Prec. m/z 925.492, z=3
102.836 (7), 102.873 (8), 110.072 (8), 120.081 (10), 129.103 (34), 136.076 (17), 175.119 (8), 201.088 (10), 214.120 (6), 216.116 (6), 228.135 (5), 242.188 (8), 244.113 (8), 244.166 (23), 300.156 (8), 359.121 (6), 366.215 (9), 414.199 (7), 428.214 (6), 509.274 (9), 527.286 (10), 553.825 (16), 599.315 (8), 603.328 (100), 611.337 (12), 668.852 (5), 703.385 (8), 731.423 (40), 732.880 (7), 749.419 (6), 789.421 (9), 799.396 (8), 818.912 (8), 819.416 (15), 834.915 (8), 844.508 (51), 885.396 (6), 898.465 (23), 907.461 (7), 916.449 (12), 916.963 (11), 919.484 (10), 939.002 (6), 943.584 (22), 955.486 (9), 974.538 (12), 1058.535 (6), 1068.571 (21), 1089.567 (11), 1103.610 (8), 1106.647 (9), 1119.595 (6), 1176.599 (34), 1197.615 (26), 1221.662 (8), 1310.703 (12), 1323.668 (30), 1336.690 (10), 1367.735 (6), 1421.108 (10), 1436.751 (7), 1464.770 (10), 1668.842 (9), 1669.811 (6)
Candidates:
* GEEVDRIVGLELGADDYVIKPFSPR	99%
Elemental formula: C124H196N32O40
Calculated monoisotopic mass: 2773.4287 Da
Intensity explained: 59%
Bond coverage: 15 of 24
From protein: Phosphate regulon transcriptional regulatory protein PhoB (phoB, Q72D47)
Protein positions: 87-111
Peak assignments:
- 603.328: y(5)
- 844.508: y(7)
- 731.423: y(6)
- 1197.615: b(11)
- 898.465: b(8)
- 943.584: y(8)
- 1068.571: b(10)
- 136.076: imm(Y)
- 553.825: y(9)++
- 916.449: b(17)++
- 611.337: y(10)++
- 1310.703: b(12)
- 120.081: imm(F)
- 919.484: precursor-H2O+++
- 1464.770: y(13)
- 1336.690: y(11)
- 955.486: b(9)
- 1106.647: y(9)
- 789.421: y(14)++
- 366.215: y(6)++
- 834.915: b(16)++
- 799.396: b(7)
- 175.119: y(1)
- 1221.662: y(10)
- 242.188: internal-IK
- 599.315: b(11)++
- 732.880: y(13)++
- 1367.735: b(13)
- 359.121: internal-GADD
- 939.002: y(17)++
- 668.852: y(11)++
Likely interfering peptide: EAVNLFSDGTLTGGMIPK (2+, m/z 925.48): b(2) 201.088, y(2) 244.166, b(3) 300.156, b(4) 414.199, b(5) 527.286, y(7) 703.385, y(10) 974.538, y(11) 1089.567, y(12) 1176.599, y(13) 1323.668, y(14) 1436.751

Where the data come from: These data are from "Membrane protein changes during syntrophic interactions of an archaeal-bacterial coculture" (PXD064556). Organisms in this study: Nitratidesulfovibrio vulgaris str. Hildenborough and Methanococcus maripaludis S2. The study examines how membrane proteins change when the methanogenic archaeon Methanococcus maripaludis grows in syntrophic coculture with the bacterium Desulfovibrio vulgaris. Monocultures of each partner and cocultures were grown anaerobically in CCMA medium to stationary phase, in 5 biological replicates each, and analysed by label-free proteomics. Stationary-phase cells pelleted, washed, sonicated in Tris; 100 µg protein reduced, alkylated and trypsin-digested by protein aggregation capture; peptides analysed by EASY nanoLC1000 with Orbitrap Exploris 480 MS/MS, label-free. The digesting enzyme was trypsin. The peptide ions were fragmented by HCD; the mass spectrometer was Orbitrap Exploris 480.